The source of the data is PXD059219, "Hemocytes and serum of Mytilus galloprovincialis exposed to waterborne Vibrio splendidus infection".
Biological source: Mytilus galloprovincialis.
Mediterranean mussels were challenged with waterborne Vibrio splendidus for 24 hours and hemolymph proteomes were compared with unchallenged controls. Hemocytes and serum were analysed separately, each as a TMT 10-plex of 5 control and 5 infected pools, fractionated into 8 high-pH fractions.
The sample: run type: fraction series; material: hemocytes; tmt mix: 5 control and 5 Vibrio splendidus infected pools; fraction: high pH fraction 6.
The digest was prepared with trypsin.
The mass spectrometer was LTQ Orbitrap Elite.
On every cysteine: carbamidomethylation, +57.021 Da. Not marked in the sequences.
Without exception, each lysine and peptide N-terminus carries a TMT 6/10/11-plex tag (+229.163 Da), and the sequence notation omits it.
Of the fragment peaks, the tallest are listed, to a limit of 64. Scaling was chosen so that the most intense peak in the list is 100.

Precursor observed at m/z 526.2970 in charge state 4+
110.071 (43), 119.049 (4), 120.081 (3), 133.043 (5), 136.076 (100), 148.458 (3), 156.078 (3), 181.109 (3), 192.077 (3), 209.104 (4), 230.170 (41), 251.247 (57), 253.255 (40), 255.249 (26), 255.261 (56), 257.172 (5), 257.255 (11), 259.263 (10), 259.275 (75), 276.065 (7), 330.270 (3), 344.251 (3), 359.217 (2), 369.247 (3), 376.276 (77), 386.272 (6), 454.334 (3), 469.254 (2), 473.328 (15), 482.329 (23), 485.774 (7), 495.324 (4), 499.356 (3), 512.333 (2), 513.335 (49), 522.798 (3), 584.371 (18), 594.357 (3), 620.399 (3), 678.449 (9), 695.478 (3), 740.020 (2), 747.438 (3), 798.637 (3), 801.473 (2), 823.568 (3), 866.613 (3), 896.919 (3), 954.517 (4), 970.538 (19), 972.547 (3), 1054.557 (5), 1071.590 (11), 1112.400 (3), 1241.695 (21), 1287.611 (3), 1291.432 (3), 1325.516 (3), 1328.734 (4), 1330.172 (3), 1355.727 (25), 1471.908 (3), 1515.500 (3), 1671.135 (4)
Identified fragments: 136.076 imm(Y); 376.276 y1; 513.335 y2; 110.071 imm(H); 230.170 tag ion; 1355.727 b10; 482.329 b2-NH3; 1241.695 b9; 970.538 b6; 584.371 y3; 1071.590 b7; 678.449 b4-NH3; 276.065 int. CD; 485.774 b6++; 386.272 b1; 257.172 y2++; 1054.557 b7-NH3; 133.043 imm(C(cam)); 495.324 y2-H2O; 209.104 int. AH; 695.478 b4; 747.438 y4; 181.109 int. AH-CO; 499.356 b2
Peptide: RIPVCDTLGNYAHK 0.99
Molecular formula: C87[13C]8H154N24[15N]2O25S
Theoretical neutral mass: 2101.1508 Da
Share of listed intensity explained: 56%
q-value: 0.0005
Protein's organism: Mytilus galloprovincialis
Observed mass: 2101.159 Da